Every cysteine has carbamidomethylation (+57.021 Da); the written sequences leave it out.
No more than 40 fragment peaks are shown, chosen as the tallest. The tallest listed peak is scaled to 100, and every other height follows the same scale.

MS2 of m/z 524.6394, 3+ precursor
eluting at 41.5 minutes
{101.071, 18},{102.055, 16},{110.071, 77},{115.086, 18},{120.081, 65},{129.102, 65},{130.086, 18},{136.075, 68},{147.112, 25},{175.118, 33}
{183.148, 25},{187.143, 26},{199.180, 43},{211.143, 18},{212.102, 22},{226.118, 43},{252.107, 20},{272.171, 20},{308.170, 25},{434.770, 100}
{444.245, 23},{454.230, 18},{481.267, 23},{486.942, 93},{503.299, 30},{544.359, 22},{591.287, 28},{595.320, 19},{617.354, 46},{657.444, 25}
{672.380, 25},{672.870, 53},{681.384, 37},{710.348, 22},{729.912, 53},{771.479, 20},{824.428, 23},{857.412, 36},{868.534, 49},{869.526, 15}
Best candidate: LPQLDHPNLIQRK [99%]
Formula: C70H118N22O19 | Calculated monoisotopic mass: 1570.8944 Da | Matched intensity: 65% | Bonds covered: 9 of 12 | From protein: Ciliary microtubule inner protein 2A (CIMIP2A, Q6J272) | Residues: 202-214 | Measured neutral mass: 1570.896 Da
Explained peaks:
{101.071, 18} = immonium Q,{102.055, 16} = ?,{110.071, 77} = immonium H,{115.086, 18} = ?,{120.081, 65} = ?,{129.102, 65} = y1-H2O,{130.086, 18} = y1-NH3,{136.075, 68} = ?,{147.112, 25} = y1,{175.118, 33} = ?
{183.148, 25} = a2,{187.143, 26} = ?,{199.180, 43} = ?,{211.143, 18} = b2,{212.102, 22} = internal PN,{226.118, 43} = internal PQ,{252.107, 20} = ?,{272.171, 20} = ?,{308.170, 25} = ?,{434.770, 100} = y7++
{444.245, 23} = ?,{454.230, 18} = internal PQLD,{481.267, 23} = ?,{486.942, 93} = y12+++,{503.299, 30} = y8++,{544.359, 22} = y4,{591.287, 28} = internal PQLDH,{595.320, 19} = ?,{617.354, 46} = y10++,{657.444, 25} = y5
{672.380, 25} = y11-H2O++,{672.870, 53} = y11-NH3++,{681.384, 37} = y11++,{710.348, 22} = ?,{729.912, 53} = y12++,{771.479, 20} = y6,{824.428, 23} = ?,{857.412, 36} = ?,{868.534, 49} = y7,{869.526, 15} = ?

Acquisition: The biological source of the sample is Homo sapiens. Conditions of this sample: material: ejaculated spermatozoa. Proteins were proteolysed with trypsin. Fragmentation was done with HCD.